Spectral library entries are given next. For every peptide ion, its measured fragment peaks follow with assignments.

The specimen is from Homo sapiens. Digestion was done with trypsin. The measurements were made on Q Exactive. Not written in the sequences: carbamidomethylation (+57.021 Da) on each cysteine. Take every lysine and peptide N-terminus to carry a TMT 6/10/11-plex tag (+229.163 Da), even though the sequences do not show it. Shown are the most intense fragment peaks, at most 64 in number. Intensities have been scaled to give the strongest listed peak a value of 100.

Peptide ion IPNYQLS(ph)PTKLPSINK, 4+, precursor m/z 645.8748
(110.071 6%)
(119.049 3%)
(120.081 9%)
(136.076 64%) "Y immonium"
(157.097 3%) "int PS-CO"
(167.081 9%) "int PS-H2O"
(173.149 7%)
(176.159 3%)
(181.097 5%)
(183.113 3%)
(185.092 6%) "int PS"
(186.153 5%)
(195.076 3%)
(212.103 9%) "int PN"
(230.170 100%) "whole tag"
(248.180 15%)
(278.686 3%)
(313.243 4%)
(315.259 21%) "a1"
(330.144 8%)
(330.270 4%)
(343.254 68%) "b1"
(345.197 3%)
(375.166 3%) "int PNY"
(376.275 44%) "y1"
(394.247 3%) "y5 2+"
(473.293 4%) "y2-NH3"
(473.329 3%)
(482.185 3%)
(487.308 3%)
(490.318 24%) "y2"
(513.335 3%)
(521.348 14%)
(526.354 7%) "a3"
(554.349 52%) "b3"
(556.365 5%) "int PTK"
(596.881 17%)
(603.402 9%) "y3"
(605.884 6%)
(625.388 5%)
(629.418 4%) "y7 2+"
(653.380 5%)
(657.378 3%)
(669.452 4%) "int PTKL"
(679.942 3%) "y8 2+"
(680.442 3%) "y8 2+ iso1"
(689.418 10%) "a4"
(690.432 12%) "y4"
(708.818 5%)
(717.412 15%) "b4"
(717.823 3%)
(720.378 5%)
(728.468 9%) "y9 2+"
(734.439 4%)
(738.471 7%)
(763.479 3%)
(766.457 3%)
(776.974 5%)
(787.486 36%) "y5"
(819.519 4%) "y11-H3PO4 2+"
(823.560 3%)
(845.471 8%) "b5"
(851.558 3%)
(900.573 4%) "y6"
Certainty: 99%